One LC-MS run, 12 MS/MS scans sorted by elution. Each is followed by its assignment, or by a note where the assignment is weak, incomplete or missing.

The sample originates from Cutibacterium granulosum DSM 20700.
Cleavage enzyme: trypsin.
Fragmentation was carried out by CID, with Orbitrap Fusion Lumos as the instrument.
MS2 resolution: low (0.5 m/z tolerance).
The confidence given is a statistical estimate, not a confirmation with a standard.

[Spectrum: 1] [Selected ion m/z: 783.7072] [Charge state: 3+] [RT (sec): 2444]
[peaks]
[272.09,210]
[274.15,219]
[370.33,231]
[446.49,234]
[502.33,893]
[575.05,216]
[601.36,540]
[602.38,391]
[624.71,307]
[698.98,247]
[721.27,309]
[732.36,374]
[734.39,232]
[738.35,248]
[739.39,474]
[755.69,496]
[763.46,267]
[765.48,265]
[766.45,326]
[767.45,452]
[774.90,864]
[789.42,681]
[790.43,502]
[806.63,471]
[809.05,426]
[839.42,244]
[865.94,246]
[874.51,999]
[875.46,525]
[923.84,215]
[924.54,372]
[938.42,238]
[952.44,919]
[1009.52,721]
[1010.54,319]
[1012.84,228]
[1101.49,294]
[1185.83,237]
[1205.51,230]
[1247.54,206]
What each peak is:
y6	502.33
y7	601.36
y8	732.36
y9	789.42
y10	952.44
y11	1009.52
y13	1247.54
y13 2+	624.71
y15 2+	755.69
b2	274.15
b6	738.35
b7	839.42
b8	938.42
b9	1101.49
b12 2+	698.98
b14 2+	809.05
y3-NH3	272.09
b15 2+ or y17 2+	874.51
b16 2+ or y18 2+	923.84
y11 13C	1010.54
Peptide matches:
1. SWNNVHTVYTHGYGMVAAAGGR isolated at M+1 99%
Calculated mass: 2347.0916 Da; Matched intensity: 55%; Order not fixed by the main ion series: S1-W2, N3-H6, T10-H11, A17-R22

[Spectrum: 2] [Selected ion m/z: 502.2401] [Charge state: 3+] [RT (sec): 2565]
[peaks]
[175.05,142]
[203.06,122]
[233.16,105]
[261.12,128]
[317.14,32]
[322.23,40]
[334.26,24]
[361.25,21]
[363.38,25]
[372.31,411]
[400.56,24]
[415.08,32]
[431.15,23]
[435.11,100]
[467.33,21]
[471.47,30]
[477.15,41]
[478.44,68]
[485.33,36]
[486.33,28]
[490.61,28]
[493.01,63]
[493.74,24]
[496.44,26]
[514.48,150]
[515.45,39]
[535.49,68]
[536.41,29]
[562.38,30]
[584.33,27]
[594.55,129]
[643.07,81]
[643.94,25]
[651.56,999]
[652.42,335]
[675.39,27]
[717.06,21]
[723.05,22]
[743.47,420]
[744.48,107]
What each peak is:
y2	322.23
y3	435.11
y8 2+	514.48
y9 2+	594.55
y10 2+	651.56
y11 2+	717.06
b2	203.06
b3	317.14
b4	477.15
y1 or a2	175.05
Peptide matches:
1. AMNC(+57.02)PMHNLIFR isolated at M+1 99%
Calculated mass: 1502.6945 Da; Matched intensity: 43%; Protein match: Threonine--tRNA ligase (thrS, A0A9X5LV16); Order not fixed by the main ion series: P5-L9, F11-R12

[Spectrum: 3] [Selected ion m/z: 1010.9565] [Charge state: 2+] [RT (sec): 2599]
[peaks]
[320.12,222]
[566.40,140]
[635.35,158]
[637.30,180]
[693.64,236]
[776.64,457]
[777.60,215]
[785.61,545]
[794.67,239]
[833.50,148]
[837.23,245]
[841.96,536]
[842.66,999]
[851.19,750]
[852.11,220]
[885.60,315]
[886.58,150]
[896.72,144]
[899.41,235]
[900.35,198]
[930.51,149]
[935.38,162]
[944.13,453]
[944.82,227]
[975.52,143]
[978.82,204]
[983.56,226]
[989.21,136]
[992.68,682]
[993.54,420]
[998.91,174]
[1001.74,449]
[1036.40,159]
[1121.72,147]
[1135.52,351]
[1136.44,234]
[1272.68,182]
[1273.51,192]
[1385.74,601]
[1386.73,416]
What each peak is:
y2	320.12
y7	885.60
y9	1121.72
b9	899.41
b10	1036.40
b11	1135.52
b12	1272.68
b13	1385.74
b13 2+	693.64
b15 2+	794.67
b16 2+	851.19
b17 2+	944.13
y5 or b7-H2O	635.35
precursor-H2O 2+	1001.74
y7 13C	886.58
b11 13C	1136.44
b13 13C	1386.73
Peptide matches:
1. GGDTANHMDHVHITTIWD isolated at M+1 75%
2. GGDTAN(+0.98)HMDHVHITTIWD 10%
Either deamidation, or the instrument picked a heavier isotope.

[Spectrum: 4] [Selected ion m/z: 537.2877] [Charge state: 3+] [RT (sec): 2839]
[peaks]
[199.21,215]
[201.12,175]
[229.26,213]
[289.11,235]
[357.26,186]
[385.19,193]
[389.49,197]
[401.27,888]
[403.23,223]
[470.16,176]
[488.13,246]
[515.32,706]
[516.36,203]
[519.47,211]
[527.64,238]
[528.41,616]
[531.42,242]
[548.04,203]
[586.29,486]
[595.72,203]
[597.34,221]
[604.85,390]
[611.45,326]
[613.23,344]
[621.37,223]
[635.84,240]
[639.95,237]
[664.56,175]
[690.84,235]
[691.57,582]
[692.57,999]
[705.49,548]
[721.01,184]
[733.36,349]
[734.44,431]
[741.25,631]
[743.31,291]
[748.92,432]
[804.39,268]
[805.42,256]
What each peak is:
y3	401.27
y4	515.32
y5	586.29
y6	733.36
y7	804.39
y11 2+	613.23
y13 2+	690.84
b2	229.26
b4	385.19
b6	621.37
b11 2+	548.04
b12 2+	604.85
a4	357.26
a2 or y3 2+	201.12
y4 13C	516.36
Peptide matches:
1. LDGVVHAIAFANPER isolated at M+1 99%
Calculated mass: 1607.8420 Da; Matched intensity: 38%; Order not fixed by the main ion series: L1-D2, G3-V4, V5-H6, A7-I8, P13-R15

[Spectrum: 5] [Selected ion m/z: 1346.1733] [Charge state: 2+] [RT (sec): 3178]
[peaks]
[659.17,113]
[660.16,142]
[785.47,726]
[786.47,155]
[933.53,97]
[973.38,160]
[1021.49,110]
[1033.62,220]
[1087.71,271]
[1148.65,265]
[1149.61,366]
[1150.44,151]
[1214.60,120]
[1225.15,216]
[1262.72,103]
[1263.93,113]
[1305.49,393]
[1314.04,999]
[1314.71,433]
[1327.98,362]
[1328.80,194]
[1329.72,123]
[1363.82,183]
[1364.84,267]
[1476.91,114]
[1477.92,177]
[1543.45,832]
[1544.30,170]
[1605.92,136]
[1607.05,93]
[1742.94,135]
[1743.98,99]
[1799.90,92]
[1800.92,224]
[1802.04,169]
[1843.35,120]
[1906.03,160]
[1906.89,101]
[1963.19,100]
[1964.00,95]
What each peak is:
y8	785.47
y10	1033.62
y12	1262.72
y13	1363.82
y14	1476.91
y15	1605.92
y16	1742.94
y17	1799.90
y18	1963.19
b11	1214.60
b17	1906.03
y8 13C	786.47
y15 13C	1607.05
y16 13C	1743.98
b17 13C	1906.89
y18 13C	1964.00
Peptide matches:
1. LEAGM(+15.99)PLYGHELTTQTFPSQAGLGR isolated at M+1 80%
2. LEAGM(+15.99)PLYGHELTTQ(+0.98)TFPSQAGLGR 10%
Either deamidation, or the instrument picked a heavier isotope.
Protein match: Aminomethyltransferase (gcvT, U1FAV6)

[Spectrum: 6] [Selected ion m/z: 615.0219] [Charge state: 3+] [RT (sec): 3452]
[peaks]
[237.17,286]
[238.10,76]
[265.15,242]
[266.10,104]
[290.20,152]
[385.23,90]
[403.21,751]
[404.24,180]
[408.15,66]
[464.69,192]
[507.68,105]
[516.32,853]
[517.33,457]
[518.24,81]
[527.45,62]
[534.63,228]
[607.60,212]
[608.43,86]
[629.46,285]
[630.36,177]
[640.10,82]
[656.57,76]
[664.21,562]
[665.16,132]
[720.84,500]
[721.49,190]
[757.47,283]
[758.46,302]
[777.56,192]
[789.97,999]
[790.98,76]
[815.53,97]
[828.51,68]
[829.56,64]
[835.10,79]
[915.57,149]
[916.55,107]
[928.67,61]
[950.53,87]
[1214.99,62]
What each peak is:
y2	290.20
y3	403.21
y4	516.32
y5	629.46
y6	757.47
y7	828.51
y8	915.57
y14 2+	789.97
b2	265.15
b7	815.53
b7 2+	408.15
b8	928.67
b8 2+	464.69
b12 2+	664.21
b13 2+	720.84
b14 2+	777.56
b15 2+	835.10
y3-H2O	385.23
a2	237.17
y3 13C	404.24
y8 13C	916.55
Peptide matches:
1. TYPKPIN(+0.98)ISAQILLDR 90%
Calculated mass: 1842.0251 Da; Matched intensity: 70%; Protein match: NADH-quinone oxidoreductase subunit G (H641_05908, U1GHT9); Order not fixed by the main ion series: T1-Y2, P3-N7

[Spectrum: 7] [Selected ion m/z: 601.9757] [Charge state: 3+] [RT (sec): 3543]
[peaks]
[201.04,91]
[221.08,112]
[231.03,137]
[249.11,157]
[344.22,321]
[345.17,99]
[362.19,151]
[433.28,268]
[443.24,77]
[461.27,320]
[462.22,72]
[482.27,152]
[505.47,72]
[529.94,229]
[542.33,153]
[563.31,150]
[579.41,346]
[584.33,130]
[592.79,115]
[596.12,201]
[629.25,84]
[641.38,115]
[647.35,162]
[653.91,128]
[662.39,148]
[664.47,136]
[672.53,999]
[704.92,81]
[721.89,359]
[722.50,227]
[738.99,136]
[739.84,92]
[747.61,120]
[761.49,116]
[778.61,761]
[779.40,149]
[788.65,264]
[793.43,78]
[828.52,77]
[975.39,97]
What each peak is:
y9 2+	529.94
y10 2+	579.41
y11 2+	672.53
y12 2+	721.89
y13 2+	778.61
b2	249.11
b3	362.19
b4	461.27
b5	647.35
b3-H2O	344.22
b4-H2O	443.24
b5-H2O	629.25
a2	221.08
a4	433.28
b2-H2O or b4 2+	231.03
precursor-H2O 3+	596.12
b4 13C	462.22
Peptide matches:
1. FTLVWVPEYHNN(+0.98)GVK 80%
2. FTLVWVPEYHN(+0.98)NGVK 15%
Same sequence; the site is what is uncertain.
Protein match: Glycosyltransferase, group 1 family protein (H641_03727, U1GGB8)

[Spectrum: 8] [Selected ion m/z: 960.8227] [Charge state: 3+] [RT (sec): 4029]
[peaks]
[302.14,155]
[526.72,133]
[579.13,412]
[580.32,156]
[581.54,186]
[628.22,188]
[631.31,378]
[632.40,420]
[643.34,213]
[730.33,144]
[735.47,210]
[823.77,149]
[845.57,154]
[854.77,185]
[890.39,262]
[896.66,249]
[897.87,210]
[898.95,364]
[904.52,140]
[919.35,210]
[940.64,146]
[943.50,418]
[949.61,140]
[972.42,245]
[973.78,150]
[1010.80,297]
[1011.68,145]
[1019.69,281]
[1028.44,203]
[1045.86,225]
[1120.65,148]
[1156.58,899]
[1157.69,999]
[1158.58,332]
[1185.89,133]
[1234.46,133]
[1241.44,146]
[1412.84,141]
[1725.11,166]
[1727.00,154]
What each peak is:
y5	631.31
y7	896.66
y9	1156.58
y9 2+	579.13
y12 2+	735.47
b3	302.14
b6	643.34
b7	730.33
Peptide matches:
1. N(+0.98)GEIDLSDLKPLDLTVPYHQPC(+57.02)QVK 85%
Calculated mass: 2879.4375 Da; Matched intensity: 27%; Order not fixed by the main ion series: N1-E3, I4-L6, D8-D13, L14-V16, P17-Y18, H19-Q20, P21-K25

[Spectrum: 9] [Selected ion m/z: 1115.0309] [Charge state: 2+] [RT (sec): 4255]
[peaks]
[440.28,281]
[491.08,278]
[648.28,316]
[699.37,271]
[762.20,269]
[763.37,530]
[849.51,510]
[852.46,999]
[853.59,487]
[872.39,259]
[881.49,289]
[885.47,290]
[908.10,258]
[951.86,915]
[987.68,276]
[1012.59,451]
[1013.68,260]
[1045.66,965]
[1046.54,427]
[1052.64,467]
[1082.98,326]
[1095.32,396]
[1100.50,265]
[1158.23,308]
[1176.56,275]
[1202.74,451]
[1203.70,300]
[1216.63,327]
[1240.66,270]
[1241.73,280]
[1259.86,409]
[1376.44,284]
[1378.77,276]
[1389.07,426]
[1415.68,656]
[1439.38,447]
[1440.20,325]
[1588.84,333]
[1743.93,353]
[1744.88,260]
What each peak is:
y7	852.46
y8	951.86
y9	1052.64
y11	1240.66
y15 2+	872.39
b11	1176.56
b13	1376.44
y7 13C	853.59
Peptide matches:
1. VTVDAPEEFMGTVTQM(+15.99)MGLR isolated at M+1 30%
2. VTVDAPEEFMGTVTQMM(+15.99)GLR isolated at M+1 30%
Same sequence; the site is what is uncertain.

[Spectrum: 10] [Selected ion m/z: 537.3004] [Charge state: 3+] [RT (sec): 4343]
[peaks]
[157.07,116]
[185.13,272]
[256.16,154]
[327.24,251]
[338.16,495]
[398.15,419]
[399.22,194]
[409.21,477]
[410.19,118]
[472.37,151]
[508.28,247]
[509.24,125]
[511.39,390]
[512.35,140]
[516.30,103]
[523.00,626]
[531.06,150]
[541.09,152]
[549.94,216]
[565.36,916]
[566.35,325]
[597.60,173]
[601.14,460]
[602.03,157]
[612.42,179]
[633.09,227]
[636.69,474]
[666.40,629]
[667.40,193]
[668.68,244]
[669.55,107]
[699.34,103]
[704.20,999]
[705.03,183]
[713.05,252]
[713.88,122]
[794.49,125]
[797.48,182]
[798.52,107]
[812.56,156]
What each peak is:
y2	338.16
y3	409.21
y4	508.28
y5	565.36
y6	666.40
y7	797.48
y10 2+	549.94
y14 2+	713.05
b2	185.13
b3	256.16
b4	327.24
b6	511.39
b7	612.42
b8	699.34
b9	812.56
b10 2+	472.37
b11 2+	523.00
b13 2+	601.14
b14 2+	636.69
b9-H2O	794.49
b5 or b9-H2O 2+	398.15
precursor-H2O 3+	531.06
y3 13C	410.19
b6 13C	512.35
y5 13C	566.35
y6 13C	667.40
y7 13C	798.52
Peptide matches:
1. ALAAAITSLMTGVAYR isolated at M+1 99%
Calculated mass: 1607.8705 Da; Matched intensity: 74%; Protein match: Vitamin B12-dependent ribonucleotide reductase (H641_01046, U1FF72); Order not fixed by the main ion series: A1-L2, A5-I6, Y15-R16

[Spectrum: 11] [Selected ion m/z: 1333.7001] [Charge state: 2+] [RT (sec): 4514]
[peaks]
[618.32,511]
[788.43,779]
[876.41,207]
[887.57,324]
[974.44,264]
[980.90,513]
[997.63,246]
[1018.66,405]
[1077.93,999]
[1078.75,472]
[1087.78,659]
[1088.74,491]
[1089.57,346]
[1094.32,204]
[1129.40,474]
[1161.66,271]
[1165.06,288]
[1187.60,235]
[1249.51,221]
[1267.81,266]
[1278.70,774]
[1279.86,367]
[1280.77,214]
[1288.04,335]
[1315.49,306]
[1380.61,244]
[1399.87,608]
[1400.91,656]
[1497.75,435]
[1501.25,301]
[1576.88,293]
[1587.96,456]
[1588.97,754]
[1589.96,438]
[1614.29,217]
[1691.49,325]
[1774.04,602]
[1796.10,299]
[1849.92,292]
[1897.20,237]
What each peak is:
y6	618.32
y8	788.43
y9	887.57
y10	1018.66
y15	1399.87
y17	1587.96
y19	1774.04
y20 2+	980.90
y22 2+	1077.93
b16	1576.88
y26-H2O 2+	1267.81
b12-NH3	1249.51
y15 13C	1400.91
Peptide matches:
1. LAAQQPPWSVSTPAAAAMVAVTGDLGR isolated at M+1 90%
Calculated mass: 2664.3694 Da; Matched intensity: 41%; Protein match: Hydrogenobyrinate a,c-diamide synthase (cobB, U1F7F1); Order not fixed by the main ion series: L1-Q5, S9-V10, S11-T12, P13-A16, A20-V21, T22-R27

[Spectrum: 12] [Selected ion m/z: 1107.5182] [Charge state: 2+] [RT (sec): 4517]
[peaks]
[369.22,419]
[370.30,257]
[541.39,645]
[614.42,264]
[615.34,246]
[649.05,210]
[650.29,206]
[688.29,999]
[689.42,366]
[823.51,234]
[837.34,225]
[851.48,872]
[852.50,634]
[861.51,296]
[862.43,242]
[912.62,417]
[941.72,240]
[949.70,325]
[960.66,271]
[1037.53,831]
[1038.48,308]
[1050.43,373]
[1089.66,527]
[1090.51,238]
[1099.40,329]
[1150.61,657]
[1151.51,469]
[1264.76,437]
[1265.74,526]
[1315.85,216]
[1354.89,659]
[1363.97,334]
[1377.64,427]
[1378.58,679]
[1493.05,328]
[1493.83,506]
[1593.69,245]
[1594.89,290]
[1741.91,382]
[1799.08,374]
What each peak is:
y3	369.22
y5	541.39
y6	688.29
y7	851.48
y8	1037.53
y9	1150.61
y10	1265.74
y11	1378.58
y12	1493.83
y13	1594.89
y14	1741.91
y15	1799.08
y18 2+	1050.43
b12	1363.97
b9 or y16 2+	949.70
y6 13C	689.42
y8 13C	1038.48
y9 13C	1151.51
Peptide matches:
1. NTTVGFTDLN(+0.98)LWYFGDHGR 40%
2. N(+0.98)TTVGFTDLNLWYFGDHGR 5%
Same sequence; the site is what is uncertain.